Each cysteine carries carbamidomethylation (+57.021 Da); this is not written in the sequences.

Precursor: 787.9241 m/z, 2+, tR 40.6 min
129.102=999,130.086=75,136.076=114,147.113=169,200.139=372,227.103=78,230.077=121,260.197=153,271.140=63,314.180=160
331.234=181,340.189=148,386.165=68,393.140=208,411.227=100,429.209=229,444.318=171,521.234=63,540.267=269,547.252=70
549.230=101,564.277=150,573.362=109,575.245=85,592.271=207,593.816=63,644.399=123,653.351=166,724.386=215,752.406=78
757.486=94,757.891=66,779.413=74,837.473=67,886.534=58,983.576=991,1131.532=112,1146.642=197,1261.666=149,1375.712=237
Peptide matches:
* AKNDYPELAEIALK	high, 99%
PTMs: none
Chemical formula: C71H115N17O23
Precursor neutral mass: 1573.834 Da
Stretches of unproven order: P6-E7
Peaks accounted for: 129.102 is y1-18 | 983.576 is y9 | 200.139 is b2 | 540.267 is internal-PELAE | 1375.712 is y12 | 429.209 is b4 | 393.140 is internal-NDY | 592.271 is b5 | 1146.642 is y10 | 331.234 is y3 | 444.318 is y4 | 147.113 is y1 | 653.351 is internal-PELAEI | 314.180 is b3 | 260.197 is y2 | 564.277 is a5 | 1261.666 is y11 | 340.189 is internal-PEL | 644.399 is y6 | 230.077 is internal-ND | 136.076 is Imm-Y | 1131.532 is b10 | 573.362 is y5 | 411.227 is internal-PELA | 757.486 is y7 | 575.245 is b5-17 | 752.406 is y13^2 | 227.103 is internal-PE | 130.086 is y1-17 | 779.413 is p-17^2 | 521.234 is internal-KNDY

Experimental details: The sample: run type: standard. The spectra were recorded with HCD fragmentation. No biological sample was used; the peptides were synthesised.